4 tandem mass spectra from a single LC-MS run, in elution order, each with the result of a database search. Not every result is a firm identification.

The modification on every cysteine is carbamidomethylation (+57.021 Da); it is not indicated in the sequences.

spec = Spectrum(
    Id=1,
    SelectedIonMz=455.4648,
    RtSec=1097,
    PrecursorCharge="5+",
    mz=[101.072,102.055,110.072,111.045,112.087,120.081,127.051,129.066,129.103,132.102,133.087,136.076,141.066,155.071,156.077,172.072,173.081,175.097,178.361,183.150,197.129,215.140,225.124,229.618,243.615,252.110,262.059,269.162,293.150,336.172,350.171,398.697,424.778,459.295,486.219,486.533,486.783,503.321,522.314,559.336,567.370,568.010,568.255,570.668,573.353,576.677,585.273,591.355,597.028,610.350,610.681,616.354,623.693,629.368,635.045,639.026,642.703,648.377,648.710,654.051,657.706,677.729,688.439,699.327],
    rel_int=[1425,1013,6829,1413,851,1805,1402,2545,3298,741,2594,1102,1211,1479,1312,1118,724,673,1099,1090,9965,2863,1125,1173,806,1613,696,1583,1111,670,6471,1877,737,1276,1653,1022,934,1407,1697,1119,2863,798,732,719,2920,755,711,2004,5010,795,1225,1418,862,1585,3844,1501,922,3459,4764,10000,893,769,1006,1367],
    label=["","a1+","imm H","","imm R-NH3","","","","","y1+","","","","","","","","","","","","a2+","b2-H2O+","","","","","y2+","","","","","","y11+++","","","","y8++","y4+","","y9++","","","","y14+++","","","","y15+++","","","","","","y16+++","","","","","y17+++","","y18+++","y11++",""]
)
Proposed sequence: ELAGNAARDNKKTRIIPRHL (firm)
PTMs: none | Elemental formula: C97H169N35O28 | Intensity explained: 37% | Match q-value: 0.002

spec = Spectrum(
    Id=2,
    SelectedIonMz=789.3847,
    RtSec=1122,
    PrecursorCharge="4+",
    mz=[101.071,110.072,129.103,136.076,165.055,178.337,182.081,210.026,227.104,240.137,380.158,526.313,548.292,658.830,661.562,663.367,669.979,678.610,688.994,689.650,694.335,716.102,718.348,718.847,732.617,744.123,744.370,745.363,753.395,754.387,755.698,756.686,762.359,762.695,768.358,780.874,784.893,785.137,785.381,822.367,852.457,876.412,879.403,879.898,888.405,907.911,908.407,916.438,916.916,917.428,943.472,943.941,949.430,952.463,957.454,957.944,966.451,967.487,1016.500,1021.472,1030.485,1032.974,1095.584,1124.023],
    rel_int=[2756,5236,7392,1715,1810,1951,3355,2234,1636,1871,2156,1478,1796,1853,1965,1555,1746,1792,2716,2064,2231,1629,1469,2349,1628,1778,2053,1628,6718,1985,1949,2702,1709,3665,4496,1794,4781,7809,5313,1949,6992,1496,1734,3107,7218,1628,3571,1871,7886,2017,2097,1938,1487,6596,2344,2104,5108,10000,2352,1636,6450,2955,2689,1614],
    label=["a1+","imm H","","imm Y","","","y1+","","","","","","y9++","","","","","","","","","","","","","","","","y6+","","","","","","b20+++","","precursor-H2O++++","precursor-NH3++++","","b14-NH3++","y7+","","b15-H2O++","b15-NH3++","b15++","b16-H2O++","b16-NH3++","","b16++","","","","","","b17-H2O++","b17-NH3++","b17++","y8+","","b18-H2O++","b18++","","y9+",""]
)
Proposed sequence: QSSSTEERRLHYGEN(+0.98)GVQKDVSQRSIY (fair) / Q(+0.98)SSSTEERRLHYGENGVQKDVSQRSIY (speculative)
The doubt is over which residue is modified.
From protein: Semenogelin-1 (SEMG1, P04279) | Location: 349-375

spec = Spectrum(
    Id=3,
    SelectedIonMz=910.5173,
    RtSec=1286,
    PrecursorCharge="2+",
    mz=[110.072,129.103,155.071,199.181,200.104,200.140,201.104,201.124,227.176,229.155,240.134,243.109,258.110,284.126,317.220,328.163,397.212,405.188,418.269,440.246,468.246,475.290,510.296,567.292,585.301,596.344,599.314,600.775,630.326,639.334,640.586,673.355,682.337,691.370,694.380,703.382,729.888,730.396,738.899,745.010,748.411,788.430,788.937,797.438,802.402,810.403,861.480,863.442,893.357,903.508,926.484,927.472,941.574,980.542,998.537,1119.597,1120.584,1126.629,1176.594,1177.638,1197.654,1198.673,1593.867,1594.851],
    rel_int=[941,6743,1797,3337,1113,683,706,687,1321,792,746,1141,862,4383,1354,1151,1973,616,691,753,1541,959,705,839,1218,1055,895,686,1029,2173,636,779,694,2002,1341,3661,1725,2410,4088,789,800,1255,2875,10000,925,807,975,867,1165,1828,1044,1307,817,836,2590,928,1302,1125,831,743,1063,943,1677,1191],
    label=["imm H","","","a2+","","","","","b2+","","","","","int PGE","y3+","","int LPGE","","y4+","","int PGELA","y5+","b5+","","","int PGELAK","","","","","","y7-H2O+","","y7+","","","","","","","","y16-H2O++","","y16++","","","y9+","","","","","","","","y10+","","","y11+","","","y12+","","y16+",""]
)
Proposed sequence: LLPGELAKHAVSEGTKAV (firm)
PTMs: none | Elemental formula: C81H138N22O25 | Intensity explained: 40% | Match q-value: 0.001

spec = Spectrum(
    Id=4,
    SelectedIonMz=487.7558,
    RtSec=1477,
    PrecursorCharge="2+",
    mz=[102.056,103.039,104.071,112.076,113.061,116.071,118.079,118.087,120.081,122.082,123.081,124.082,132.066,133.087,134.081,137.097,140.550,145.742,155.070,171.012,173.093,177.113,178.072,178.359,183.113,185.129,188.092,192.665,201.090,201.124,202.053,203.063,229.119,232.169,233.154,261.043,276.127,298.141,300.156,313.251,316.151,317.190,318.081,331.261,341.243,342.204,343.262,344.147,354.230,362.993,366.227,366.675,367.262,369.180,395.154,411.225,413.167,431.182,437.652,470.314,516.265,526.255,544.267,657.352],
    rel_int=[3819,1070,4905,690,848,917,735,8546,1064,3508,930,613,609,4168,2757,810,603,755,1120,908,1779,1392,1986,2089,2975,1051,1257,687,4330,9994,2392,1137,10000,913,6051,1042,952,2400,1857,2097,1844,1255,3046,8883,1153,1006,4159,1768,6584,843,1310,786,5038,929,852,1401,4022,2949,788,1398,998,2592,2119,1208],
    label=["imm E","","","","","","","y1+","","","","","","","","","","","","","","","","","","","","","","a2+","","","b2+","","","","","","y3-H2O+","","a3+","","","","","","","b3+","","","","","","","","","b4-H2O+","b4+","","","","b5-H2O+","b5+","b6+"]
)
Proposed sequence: DLDSIIAEV (good)
PTMs: none | Elemental formula: C42H71N9O17 | Intensity explained: 33% | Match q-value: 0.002

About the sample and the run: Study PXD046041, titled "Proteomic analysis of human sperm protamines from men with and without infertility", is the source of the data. Sample source (organism): Homo sapiens. Hypotonic sperm lysis, reduction/alkylation, HCl acid extraction and TCA precipitation of protamines; SDS-PAGE protamine 1/2 bands digested with trypsin, chymotrypsin or elastase; nanoLC C18 30 min gradient, Orbitrap Fusion Lumos data-dependent MS/MS. The sample: material: sperm; extract: acid-extracted protamines, gel bands of protamine 1 and 2. Proteolysis: chymotrypsin. Recorded on Orbitrap Fusion Lumos.